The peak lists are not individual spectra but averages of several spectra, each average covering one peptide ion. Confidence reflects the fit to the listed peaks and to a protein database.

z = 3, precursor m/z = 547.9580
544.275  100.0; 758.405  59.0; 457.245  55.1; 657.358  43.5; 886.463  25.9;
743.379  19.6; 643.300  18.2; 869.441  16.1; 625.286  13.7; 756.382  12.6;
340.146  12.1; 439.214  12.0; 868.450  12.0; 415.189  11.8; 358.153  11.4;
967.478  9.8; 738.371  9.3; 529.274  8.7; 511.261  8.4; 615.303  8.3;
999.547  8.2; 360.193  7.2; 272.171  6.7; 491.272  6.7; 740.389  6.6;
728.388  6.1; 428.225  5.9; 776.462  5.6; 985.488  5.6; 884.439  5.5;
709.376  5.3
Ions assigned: 360.193 [y3 +GQR]; 457.245 [y4 +P]; 544.275 [y5 +S]; 657.358 [y6 +I]; 758.405 [y7 +T]; 886.463 [y8 +Q]; 999.547 [y9 +L]; 358.153 [b3 +EVE]; 643.300 [b5 +VW]; 756.382 [b6 +L]; 884.439 [b7 +Q]; 985.488 [b8 +T]; 740.389 [y7-H2O]; 868.450 [y8-H2O]; 869.441 [y8-NH3]; 491.272 [y9-H2O(2+)]; 340.146 [b3-H2O]; 439.214 [b4-H2O]; 625.286 [b5-H2O]; 738.371 [b6-H2O]; 967.478 [b8-H2O]; 615.303 [a5]; 728.388 [a6]; 415.189 [internal EVW]; 428.225 [internal WLQ]; 529.274 [internal WLQT]
Best candidate: EVEVWLQTISPGQR, 99%
Mods: none; Molecular formula: C73H116N20O23; Calculated mass: 1640.8522 Da; Bond coverage: 8 of 13; From protein: Auxin-binding protein 1 (ABP1, P13689); Location: 78-91; Organism: Zea mays

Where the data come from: The origin of the sample is Zea mays. The method of fragmentation was CID.